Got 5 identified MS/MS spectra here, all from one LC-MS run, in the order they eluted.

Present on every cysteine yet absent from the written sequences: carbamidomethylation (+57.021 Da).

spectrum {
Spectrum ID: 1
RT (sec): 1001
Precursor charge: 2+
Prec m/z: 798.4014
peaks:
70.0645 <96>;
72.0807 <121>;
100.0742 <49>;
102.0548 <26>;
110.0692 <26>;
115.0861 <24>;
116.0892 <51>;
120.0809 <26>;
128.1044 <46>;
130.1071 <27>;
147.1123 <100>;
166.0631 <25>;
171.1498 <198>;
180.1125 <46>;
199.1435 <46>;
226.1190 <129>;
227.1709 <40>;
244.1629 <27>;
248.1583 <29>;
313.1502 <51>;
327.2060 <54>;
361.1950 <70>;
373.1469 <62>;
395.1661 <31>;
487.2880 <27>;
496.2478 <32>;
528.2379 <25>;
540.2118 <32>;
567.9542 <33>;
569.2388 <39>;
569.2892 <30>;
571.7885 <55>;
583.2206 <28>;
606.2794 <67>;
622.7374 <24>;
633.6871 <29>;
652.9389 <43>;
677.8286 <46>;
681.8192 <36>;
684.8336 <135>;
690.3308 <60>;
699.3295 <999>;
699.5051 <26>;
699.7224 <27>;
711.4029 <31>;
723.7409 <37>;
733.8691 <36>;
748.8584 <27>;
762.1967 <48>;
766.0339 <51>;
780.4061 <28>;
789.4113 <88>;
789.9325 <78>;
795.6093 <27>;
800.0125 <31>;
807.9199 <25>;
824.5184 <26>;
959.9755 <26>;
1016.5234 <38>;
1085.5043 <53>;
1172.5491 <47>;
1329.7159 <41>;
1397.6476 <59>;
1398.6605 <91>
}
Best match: VVPQSMTHFYSATK
Estimated probability: 0.99
Modifications: none
Stretches of unproven order: P3-Q4, M6-F9, Y10-A12
Ion assignments: 147.1123: y1 | 248.1583: y2 | 569.2892: y5 | 1085.5043: y9 | 1172.5491: y10 | 1397.6476: y12 | 699.3295: y12²⁺ | 748.8584: y13²⁺ | 199.1435: b2 | 690.3308: y12-H2O²⁺ | 171.1498: a2 | 226.1190: PQ internal | 313.1502: PQS internal | 70.0645: imm. P | 72.0807: imm. V | 110.0692: imm. H | 120.0809: imm. F | 1398.6605: y12 iso1

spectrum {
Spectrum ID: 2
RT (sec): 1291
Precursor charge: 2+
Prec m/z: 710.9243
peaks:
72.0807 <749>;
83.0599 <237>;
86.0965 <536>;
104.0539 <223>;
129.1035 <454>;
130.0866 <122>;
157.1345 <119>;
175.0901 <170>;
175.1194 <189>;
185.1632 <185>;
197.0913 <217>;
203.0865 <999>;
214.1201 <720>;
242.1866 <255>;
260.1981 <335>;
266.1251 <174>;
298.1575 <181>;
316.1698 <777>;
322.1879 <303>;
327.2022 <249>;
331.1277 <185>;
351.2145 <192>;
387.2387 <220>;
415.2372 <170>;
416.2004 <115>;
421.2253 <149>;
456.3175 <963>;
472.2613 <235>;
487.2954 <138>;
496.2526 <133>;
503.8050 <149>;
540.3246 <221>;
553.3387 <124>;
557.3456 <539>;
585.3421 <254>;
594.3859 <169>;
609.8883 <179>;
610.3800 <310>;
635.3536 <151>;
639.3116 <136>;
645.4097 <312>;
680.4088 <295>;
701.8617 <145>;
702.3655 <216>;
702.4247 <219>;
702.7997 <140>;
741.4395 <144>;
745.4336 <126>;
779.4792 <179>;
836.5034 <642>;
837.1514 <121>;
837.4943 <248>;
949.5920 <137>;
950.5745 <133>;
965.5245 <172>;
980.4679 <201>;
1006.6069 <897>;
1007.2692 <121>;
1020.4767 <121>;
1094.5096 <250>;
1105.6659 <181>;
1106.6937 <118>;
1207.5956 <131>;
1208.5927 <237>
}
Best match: MALVGLGVSHPVLK
Estimated probability: 0.99
Modifications: none
Stretches of unproven order: S9-H10, P11-V12, L13-K14
Ion assignments: 260.1981: y2 | 456.3175: y4 | 680.4088: y6 | 779.4792: y7 | 836.5034: y8 | 949.5920: y9 | 1006.6069: y10 | 503.8050: y10²⁺ | 1105.6659: y11 | 553.3387: y11²⁺ | 609.8883: y12²⁺ | 645.4097: y13²⁺ | 203.0865: b2 | 316.1698: b3 | 415.2372: b4 | 472.2613: b5 | 585.3421: b6 | 741.4395: b8 | 965.5245: b10 | 129.1035: y1-H2O | 130.0866: y1-NH3 | 242.1866: y2-H2O | 298.1575: b3-H2O | 175.0901: a2 | 557.3456: a6 | 327.2022: VGLG internal | 72.0807: imm. V | 86.0965: imm. L/I | 104.0539: imm. M

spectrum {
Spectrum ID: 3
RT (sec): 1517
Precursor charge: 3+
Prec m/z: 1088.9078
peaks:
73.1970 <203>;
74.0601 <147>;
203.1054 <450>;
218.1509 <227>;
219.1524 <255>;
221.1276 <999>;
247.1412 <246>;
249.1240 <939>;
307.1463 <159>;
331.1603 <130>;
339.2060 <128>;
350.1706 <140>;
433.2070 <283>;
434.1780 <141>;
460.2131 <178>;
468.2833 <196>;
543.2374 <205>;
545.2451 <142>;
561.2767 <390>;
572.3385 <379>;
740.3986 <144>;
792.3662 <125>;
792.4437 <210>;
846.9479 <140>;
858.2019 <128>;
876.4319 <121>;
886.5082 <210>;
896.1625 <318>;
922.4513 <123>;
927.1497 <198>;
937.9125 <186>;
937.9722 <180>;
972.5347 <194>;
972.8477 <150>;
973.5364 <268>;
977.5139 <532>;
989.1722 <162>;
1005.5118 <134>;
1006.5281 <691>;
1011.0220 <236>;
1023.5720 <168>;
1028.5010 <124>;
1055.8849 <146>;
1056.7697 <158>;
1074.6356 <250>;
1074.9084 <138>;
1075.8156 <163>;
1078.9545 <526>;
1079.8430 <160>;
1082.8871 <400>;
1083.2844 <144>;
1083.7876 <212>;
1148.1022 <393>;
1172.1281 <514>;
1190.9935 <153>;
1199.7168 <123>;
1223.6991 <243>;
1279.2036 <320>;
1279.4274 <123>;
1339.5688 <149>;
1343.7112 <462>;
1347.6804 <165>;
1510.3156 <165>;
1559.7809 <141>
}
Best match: TFTTQETITNAETAKEWLLLSAKDPSAVAK
Estimated probability: 0.90
Modifications: none
Stretches of unproven order: T1-F2, T4-Q5, T7-I8, T9-L18, A22-D24, P25-V28
Ion assignments: 74.0601: y1²⁺ | 218.1509: y2 | 572.3385: y6 | 886.5082: y9 | 973.5364: y10 | 1199.7168: y12 | 1172.1281: y22²⁺ | 1279.2036: y24²⁺ | 1343.7112: y25²⁺ | 249.1240: b2 | 350.1706: b3 | 922.4513: b8 | 1559.7809: b29²⁺ | 433.2070: b4-H2O | 561.2767: b5-H2O | 221.1276: a2 | 1082.8871: precursor-H2O³⁺ | 331.1603: TTQ internal

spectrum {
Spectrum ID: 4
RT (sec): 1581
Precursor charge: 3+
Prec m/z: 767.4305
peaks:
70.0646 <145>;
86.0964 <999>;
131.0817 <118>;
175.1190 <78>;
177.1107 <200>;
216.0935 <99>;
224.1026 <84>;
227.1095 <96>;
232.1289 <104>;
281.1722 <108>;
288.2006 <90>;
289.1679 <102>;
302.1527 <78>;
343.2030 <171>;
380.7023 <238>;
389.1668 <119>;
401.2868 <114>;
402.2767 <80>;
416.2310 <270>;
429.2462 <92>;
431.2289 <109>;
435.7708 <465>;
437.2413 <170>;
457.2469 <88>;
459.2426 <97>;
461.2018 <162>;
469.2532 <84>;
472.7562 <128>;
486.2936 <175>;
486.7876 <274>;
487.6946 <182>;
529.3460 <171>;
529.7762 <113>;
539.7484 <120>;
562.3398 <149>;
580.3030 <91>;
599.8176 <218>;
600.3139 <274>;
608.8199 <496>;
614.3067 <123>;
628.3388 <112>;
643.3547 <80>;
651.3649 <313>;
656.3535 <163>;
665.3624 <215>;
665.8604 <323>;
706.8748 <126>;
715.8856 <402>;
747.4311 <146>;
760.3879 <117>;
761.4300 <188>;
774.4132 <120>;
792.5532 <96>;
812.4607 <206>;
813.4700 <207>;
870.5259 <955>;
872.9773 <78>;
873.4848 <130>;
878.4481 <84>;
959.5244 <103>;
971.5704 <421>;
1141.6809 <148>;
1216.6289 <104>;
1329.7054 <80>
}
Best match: LAHHLGMIAGGTGITPMLQLIR
Estimated probability: 0.99
Modifications: none
Stretches of unproven order: L1-H4, L5-M7, P16-L18
Ion assignments: 175.1190: y1 | 288.2006: y2 | 401.2868: y3 | 529.3460: y4 | 870.5259: y7 | 435.7708: y7²⁺ | 971.5704: y8 | 486.2936: y8²⁺ | 1141.6809: y10 | 459.2426: b4 | 760.3879: b7 | 380.7023: b7²⁺ | 873.4848: b8 | 437.2413: b8²⁺ | 472.7562: b9²⁺ | 529.7762: b11²⁺ | 580.3030: b12²⁺ | 1216.6289: b13 | 608.8199: b13²⁺ | 1329.7054: b14 | 665.3624: b14²⁺ | 715.8856: b15²⁺ | 562.3398: y10-H2O²⁺ | 599.8176: b13-H2O²⁺ | 656.3535: b14-H2O²⁺ | 706.8748: b15-H2O²⁺ | 761.4300: precursor-H2O³⁺ | 302.1527: LGM internal | 70.0646: imm. P | 86.0964: imm. L/I | 600.3139: b13-H2O²⁺ iso1 | 665.8604: b14²⁺ iso1

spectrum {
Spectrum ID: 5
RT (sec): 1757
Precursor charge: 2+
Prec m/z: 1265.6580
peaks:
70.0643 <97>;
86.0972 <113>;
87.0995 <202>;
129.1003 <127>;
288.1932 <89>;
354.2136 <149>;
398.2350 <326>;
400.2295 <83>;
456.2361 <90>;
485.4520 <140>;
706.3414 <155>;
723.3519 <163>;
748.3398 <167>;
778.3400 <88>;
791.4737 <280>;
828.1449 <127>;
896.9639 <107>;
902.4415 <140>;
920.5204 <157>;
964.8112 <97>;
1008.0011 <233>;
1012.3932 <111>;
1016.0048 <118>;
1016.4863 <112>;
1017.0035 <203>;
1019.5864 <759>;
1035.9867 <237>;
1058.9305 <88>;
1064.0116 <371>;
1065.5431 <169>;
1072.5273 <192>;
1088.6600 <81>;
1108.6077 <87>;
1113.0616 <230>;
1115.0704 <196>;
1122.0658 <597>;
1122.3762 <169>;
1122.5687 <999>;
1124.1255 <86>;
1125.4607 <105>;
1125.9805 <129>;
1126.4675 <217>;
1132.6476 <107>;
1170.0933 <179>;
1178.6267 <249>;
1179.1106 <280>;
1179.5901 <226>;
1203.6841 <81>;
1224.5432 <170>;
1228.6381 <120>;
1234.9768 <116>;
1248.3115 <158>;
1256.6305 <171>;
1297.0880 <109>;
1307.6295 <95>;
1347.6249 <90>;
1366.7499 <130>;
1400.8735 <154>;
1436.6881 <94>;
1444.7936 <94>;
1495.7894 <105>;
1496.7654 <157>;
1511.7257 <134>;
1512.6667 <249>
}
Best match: KGPAPLNLEVPSYEFTGDDLVIVG
Estimated probability: 0.90
Modifications: none
Stretches of unproven order: K1-A4, P5-L8, P11-S12, F15-D19, V23-G24
Ion assignments: 288.1932: y3 | 1511.7257: y14 | 354.2136: b4 | 791.4737: b8 | 920.5204: b9 | 1019.5864: b10 | 1203.6841: b12 | 1366.7499: b13 | 1495.7894: b14 | 1016.0048: b19²⁺ | 1072.5273: b20²⁺ | 1122.0658: b21²⁺ | 1178.6267: b22²⁺ | 1064.0116: b20-NH3²⁺ | 1113.0616: b21-H2O²⁺ | 1170.0933: b22-NH3²⁺ | 1256.6305: precursor-H2O²⁺ | 70.0643: imm. P | 86.0972: imm. L/I | 1122.5687: b21²⁺ iso1

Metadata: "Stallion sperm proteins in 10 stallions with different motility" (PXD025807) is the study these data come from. The biological material was derived from Equus caballus. Experimental condition: material: spermatozoa; method: reversed-phase UHPLC, positive ESI, Q-TOF, auto MS/MS, label-free. Peptides were produced with trypsin as the protease. For these spectra the fragmentation method was CID.